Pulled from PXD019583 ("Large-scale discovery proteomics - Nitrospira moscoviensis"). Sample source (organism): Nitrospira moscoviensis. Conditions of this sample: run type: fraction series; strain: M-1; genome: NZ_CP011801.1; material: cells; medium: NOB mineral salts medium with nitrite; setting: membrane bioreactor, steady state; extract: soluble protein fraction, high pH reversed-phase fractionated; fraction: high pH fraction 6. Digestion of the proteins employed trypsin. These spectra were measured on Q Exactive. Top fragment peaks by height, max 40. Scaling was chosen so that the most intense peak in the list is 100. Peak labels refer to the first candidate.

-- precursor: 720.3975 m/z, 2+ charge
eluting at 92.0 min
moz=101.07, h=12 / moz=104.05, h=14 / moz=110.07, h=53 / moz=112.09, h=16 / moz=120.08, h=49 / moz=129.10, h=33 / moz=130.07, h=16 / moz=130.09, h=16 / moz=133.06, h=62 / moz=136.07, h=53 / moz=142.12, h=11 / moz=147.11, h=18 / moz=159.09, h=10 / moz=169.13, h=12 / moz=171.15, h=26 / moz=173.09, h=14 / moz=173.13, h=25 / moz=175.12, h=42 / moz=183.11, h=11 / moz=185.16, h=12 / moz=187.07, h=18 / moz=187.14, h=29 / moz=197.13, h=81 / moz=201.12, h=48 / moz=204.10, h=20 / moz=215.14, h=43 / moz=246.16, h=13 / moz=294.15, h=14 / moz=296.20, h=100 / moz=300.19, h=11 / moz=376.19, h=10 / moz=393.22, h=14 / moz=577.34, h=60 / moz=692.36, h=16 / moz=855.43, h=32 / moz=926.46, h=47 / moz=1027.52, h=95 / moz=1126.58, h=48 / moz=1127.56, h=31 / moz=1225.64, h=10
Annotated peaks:
* 175.12 = y1
* 246.16 = y2
* 393.22 = y3
* 577.34 = y5
* 692.36 = y6
* 855.43 = y7
* 926.46 = y8
* 1027.52 = y9
* 1126.58 = y10
* 1225.64 = y11
* 215.14 = b2
* 376.19 = y3-NH3
* 197.13 = b2-H2O
* 296.20 = b3-H2O
* 187.14 = a2
* 173.09 = internal-TA
* 173.13 = internal-TV-CO
* 183.11 = internal-TV-H2O
* 187.07 = internal-DA
* 201.12 = internal-TV
* 300.19 = internal-TVV
* 112.09 = imm R-NH3
* 120.08 = imm F
* 136.07 = imm Y
Peptide: LTVVTAYDALFAR
Match confidence: near certain
Could also be: n/a
Elemental formula: C67H106N16O19 | Monoisotopic mass: 1438.7820 Da | Mass error: -1.1 ppm | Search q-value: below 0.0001 | Order not fixed by the main ion series: L1-T2, A9-L10